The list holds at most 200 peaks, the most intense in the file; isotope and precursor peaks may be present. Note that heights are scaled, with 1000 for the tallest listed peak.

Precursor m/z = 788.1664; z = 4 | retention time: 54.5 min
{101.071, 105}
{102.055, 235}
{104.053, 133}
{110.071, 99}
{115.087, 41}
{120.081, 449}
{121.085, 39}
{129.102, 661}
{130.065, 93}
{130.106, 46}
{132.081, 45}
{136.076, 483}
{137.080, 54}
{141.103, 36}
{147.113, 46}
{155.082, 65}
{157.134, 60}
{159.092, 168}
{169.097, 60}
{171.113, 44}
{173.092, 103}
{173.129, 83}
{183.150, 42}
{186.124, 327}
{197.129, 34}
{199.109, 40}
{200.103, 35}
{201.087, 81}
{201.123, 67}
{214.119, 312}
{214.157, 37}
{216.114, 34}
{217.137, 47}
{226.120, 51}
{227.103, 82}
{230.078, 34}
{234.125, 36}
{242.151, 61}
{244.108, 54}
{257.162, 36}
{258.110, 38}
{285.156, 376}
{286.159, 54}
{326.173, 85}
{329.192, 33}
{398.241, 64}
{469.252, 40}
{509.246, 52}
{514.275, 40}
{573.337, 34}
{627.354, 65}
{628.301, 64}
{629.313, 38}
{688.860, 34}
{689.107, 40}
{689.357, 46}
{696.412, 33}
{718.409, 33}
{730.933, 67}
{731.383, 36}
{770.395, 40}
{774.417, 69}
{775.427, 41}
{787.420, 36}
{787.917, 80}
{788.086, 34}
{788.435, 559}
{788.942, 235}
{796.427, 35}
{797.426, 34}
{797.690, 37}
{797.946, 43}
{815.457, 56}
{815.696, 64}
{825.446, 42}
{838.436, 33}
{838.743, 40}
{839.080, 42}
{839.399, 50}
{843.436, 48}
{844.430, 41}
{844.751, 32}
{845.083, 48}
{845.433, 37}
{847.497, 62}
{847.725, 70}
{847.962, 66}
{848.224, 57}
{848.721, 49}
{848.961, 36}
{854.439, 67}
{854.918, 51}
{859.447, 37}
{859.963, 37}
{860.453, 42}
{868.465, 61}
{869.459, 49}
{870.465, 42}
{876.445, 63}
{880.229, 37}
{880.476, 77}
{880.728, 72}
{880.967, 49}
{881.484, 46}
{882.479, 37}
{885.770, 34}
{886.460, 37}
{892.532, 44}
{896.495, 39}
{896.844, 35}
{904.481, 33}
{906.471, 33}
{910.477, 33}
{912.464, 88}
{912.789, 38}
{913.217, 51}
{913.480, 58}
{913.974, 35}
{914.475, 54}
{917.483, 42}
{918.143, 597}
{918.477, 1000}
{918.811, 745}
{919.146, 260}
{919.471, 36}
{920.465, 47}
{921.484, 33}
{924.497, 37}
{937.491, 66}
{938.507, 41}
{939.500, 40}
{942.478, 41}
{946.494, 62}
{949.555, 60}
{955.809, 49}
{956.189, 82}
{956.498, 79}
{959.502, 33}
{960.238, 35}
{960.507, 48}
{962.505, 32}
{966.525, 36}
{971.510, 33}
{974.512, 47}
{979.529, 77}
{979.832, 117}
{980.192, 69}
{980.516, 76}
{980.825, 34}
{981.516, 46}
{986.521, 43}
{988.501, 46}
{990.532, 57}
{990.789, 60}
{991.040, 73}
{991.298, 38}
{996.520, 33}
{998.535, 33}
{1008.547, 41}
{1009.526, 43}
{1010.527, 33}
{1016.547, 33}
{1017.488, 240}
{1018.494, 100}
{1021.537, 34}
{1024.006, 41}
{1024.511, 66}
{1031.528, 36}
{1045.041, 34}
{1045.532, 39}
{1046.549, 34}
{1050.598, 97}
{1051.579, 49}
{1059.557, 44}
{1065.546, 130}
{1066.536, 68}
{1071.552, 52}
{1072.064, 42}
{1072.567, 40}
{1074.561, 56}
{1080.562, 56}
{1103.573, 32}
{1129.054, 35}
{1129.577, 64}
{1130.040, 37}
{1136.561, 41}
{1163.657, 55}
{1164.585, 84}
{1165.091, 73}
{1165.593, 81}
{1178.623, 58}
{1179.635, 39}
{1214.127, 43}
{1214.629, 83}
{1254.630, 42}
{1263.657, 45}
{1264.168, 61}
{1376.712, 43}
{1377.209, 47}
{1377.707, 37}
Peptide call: NVAIPEVVADYIGRLVNATHPGESEASGGVK
Confidence: 90%
Alternative assignments: none close
Mods: none
Monoisotopic mass: 3148.6153 Da
Precursor mass error: +6.7 ppm
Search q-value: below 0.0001
Observed mass: 3148.636 Da
Residues whose order the peaks leave open: N1-V2, P5-E6, Y11-A18, P21-V30
Ions assigned: 147.113: y_1; 1017.488: y_11; 509.246: y_11^2; 628.301: y_13^2; 1071.552: y_21^2; 1129.054: y_22^2; 1164.585: y_23^2; 1214.127: y_24^2; 1263.657: y_25^2; 1376.712: y_27^2; 918.143: y_27^3; 214.119: b_2; 285.156: b_3; 398.241: b_4; 1008.547: b_10; 998.535: b_19^2; 129.102: y_1-18; 1254.630: y_25-18^2; 990.532: b_10-18; 186.124: a_2; 257.162: a_3; 326.173: int. PEV; 102.055: Imm-E; 110.071: Imm-H; 136.076: Imm-Y; 130.106: y_1-18 isotope; 137.080: Imm-Y isotope; 286.159: b_3 isotope; 918.477: y_27^3 isotope; 918.811: y_27^3 2nd isotope; 919.146: y_27^3 3rd isotope; 1018.494: y_11 isotope; 1165.091: y_23^2 isotope; 1165.593: y_23^2 2nd isotope; 1214.629: y_24^2 isotope; 1264.168: y_25^2 isotope; 1377.209: y_27^2 isotope; 1377.707: y_27^2 2nd isotope

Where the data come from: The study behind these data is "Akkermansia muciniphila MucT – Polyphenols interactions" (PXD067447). The sample was sourced from Akkermansia muciniphila ATCC BAA-835. Experimental condition: strain: MucT (ATCC BAA-835); material: cells; medium: basal medium; treatment: vehicle control; time: 21 h. The peptides come from proteins digested with trypsin. MS2 spectra: HCD, acquired on Orbitrap Exploris 480.